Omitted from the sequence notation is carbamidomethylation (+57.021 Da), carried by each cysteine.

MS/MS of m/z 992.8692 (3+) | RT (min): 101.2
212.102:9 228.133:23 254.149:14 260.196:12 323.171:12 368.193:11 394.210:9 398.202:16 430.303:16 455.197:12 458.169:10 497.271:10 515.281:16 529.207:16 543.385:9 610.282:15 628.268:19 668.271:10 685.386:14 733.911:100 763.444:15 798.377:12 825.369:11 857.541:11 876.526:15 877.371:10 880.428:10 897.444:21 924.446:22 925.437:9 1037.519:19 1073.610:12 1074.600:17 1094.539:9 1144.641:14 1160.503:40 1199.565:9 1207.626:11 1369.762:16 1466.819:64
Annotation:
- b2, 228.133
- y2, 260.196
- internal PPQ, 323.171
- internal PPQA, 394.210
- b4-H2O, 398.202
- y4, 430.303
- internal PDMN, 458.169
- b5-H2O, 497.271
- b5, 515.281
- internal PDMNA, 529.207
- y5, 543.385
- internal PPQATD, 610.282
- y13++, 685.386
- y14++, 733.911
- y8, 857.541
- y10, 1073.610
- y11, 1144.641
- b12, 1199.565
- y13, 1369.762
- y14, 1466.819
Suggested sequence: VQSTVPDMNAVGLVVPPQATDSQVIGLLK
Probability correct: 0.90
Calculated monoisotopic mass: 2975.6002 Da; Matched intensity: 58%; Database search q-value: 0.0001; Protein: Uncharacterized protein (NITMOv2_1109, A0A0K2G9C6); Taxon: Nitrospira moscoviensis; Measured neutral mass: 2975.586 Da; Order not fixed by the main ion series: V1-Q2, S3-V5, P6-G12, L13-V15, P17-Q18, T20-D21, S22-V24, G26-L27, L28-K29

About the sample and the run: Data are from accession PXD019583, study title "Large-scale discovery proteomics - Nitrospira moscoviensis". Sample origin: Nitrospira moscoviensis. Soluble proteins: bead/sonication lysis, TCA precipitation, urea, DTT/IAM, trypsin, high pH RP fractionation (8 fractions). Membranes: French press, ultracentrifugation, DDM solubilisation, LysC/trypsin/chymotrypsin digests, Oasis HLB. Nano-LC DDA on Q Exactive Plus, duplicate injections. Sample conditions: run type: fraction series; strain: M-1; genome: NZ_CP011801.1; material: cells; medium: NOB mineral salts medium with nitrite; setting: membrane bioreactor, steady state; extract: soluble protein fraction, high pH reversed-phase fractionated; fraction: high pH fraction 7. Digestion was done with trypsin.